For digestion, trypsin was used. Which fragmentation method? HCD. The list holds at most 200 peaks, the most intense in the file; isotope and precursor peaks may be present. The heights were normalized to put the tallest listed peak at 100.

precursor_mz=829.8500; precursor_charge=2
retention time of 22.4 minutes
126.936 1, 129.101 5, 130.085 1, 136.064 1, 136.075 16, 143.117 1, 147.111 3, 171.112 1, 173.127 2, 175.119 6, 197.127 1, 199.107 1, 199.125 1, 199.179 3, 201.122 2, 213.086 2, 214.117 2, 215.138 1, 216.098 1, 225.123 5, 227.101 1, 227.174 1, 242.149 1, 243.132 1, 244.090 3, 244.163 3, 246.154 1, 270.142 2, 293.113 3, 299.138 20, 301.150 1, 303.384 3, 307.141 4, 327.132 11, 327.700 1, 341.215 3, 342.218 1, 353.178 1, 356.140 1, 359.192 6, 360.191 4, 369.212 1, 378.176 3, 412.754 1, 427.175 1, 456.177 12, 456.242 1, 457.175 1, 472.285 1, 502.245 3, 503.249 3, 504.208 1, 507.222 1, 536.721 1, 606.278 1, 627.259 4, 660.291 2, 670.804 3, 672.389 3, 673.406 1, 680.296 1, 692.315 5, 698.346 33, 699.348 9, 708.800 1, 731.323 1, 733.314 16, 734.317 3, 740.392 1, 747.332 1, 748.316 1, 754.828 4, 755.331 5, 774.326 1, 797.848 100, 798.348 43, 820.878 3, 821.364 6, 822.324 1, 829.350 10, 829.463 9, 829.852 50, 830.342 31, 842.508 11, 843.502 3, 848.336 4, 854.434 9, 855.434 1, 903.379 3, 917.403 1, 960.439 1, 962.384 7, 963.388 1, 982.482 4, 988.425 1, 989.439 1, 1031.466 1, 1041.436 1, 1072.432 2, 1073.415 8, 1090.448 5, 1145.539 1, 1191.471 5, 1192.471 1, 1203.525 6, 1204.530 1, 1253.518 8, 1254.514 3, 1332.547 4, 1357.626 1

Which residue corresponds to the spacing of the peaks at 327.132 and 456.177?
The step is 129.045; glutamate (E) has residue mass 129.043 and matches it.

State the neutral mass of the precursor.
1657.685 Da, where the mass equals 2 times (m/z − 1.00728).

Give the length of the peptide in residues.
13 amino acid residues.

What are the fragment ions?
- 129.101: y1-H2O
- 130.085: y1-NH3
- 136.075: imm. Y
- 147.111: y1
- 299.138: a2
- 307.141: y2
- 327.132: b2
- 356.140: int. PEE
- 378.176: y3
- 456.177: b3
- 457.175: b3 13C
- 507.222: y4
- 536.721: y9-H2O^2
- 680.296: b5-NH3
- 733.314: y6
- 734.317: y6 13C
- 748.316: y12^2
- 829.852: precursor^2
- 848.336: y7
- 962.384: y8
- 963.388: y8 13C
- 1072.432: y9-H2O
- 1073.415: y9-NH3
- 1090.448: y9
- 1203.525: y10
- 1204.530: y10 13C
- 1332.547: y11

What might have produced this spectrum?
YYEIQNDPEEAC[Carbamidomethyl]K (prob. 0.99)

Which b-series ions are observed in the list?
b2 and b3.